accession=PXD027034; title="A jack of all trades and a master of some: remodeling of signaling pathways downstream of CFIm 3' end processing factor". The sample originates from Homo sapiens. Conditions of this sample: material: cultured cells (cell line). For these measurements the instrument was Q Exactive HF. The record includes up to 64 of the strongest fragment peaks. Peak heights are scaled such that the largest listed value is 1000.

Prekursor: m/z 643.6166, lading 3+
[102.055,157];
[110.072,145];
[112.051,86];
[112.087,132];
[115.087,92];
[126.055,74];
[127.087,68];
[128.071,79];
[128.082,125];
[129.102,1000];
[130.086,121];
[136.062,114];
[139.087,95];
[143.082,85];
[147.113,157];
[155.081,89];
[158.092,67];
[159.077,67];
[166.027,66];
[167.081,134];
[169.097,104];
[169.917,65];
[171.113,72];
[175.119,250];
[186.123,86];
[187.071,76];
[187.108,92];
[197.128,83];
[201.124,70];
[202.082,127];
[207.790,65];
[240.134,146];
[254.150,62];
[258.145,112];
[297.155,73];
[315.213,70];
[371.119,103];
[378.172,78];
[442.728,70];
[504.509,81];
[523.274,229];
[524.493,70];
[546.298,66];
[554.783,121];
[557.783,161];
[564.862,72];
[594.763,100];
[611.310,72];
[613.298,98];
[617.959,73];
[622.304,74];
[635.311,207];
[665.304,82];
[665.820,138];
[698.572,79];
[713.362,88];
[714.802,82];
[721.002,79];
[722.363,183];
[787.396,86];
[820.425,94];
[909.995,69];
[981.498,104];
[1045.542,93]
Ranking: no confident match
Neutral mass: 1927.828 Da